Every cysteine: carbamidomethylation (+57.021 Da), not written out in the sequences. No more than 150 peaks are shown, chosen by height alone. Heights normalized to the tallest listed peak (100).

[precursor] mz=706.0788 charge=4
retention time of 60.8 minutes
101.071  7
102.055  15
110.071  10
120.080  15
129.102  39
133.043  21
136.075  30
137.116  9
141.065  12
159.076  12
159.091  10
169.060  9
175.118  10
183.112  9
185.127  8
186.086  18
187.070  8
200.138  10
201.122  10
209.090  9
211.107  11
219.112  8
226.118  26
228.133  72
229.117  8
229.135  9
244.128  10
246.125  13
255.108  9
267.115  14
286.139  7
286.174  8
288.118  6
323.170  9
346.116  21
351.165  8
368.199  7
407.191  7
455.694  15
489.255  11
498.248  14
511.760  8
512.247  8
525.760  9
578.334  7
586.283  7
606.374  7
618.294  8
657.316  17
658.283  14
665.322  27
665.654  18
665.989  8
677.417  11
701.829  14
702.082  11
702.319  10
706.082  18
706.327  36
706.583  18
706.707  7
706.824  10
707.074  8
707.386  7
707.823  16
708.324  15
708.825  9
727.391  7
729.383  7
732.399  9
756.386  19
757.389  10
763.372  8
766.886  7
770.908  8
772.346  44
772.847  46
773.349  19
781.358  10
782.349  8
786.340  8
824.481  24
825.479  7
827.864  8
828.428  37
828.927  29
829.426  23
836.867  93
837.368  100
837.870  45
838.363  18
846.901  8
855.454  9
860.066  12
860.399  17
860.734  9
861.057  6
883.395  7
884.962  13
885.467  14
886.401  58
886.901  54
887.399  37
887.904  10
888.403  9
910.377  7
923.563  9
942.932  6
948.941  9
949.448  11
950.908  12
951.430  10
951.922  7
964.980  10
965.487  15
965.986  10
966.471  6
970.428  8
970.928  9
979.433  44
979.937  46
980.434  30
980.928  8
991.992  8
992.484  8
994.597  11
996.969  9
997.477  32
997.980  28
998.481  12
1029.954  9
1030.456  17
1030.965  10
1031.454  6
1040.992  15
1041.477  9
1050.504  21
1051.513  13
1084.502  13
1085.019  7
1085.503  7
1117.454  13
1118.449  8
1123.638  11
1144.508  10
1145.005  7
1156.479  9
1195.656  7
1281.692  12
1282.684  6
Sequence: DKYKDLTGEVEENERYAYEWQR
Assignment confidence: 0.99
Modified residues: none | Chemical formula: C124H181N33O43 | Theoretical neutral mass: 2820.2991 Da | Precursor mass error: -4.6 ppm | Bond coverage: 13 of 21 | Species: Homo sapiens | Measured neutral mass: 2820.286 Da
Marked peaks:
mz,ion
175.118,y1
489.255,y3
618.294,y4
781.358,y5
586.283,y8²⁺
707.823,y10²⁺
772.346,y11²⁺
836.867,y12²⁺
886.401,y13²⁺
979.433,y15²⁺
1029.954,y16²⁺
860.066,y20³⁺
244.128,b2
407.191,b3
1050.504,b9
525.760,b9²⁺
827.864,y12-H2O²⁺
970.428,y15-H2O²⁺
226.118,b2-H2O
701.829,parent-NH3⁴⁺
706.082,parent⁴⁺
286.139,int(GEV)
288.118,int(TGE)
101.071,imm. Q
102.055,imm. E
136.075,imm. Y
159.091,imm. W
702.082,parent-NH3⁴⁺+i
706.327,parent⁴⁺+i
706.583,parent⁴⁺+2i
708.324,y10²⁺+i
708.825,y10²⁺+2i
772.847,y11²⁺+i
773.349,y11²⁺+2i
837.368,y12²⁺+i
837.870,y12²⁺+2i
860.399,y20³⁺+i
860.734,y20³⁺+2i
886.901,y13²⁺+i
887.399,y13²⁺+2i
887.904,y13²⁺+3i
970.928,y15-H2O²⁺+i
979.937,y15²⁺+i
980.434,y15²⁺+2i
980.928,y15²⁺+3i
1030.456,y16²⁺+i
1030.965,y16²⁺+2i
1051.513,b9+i

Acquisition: Biological source: Homo sapiens. Protease: trypsin. How were the ions fragmented? By HCD.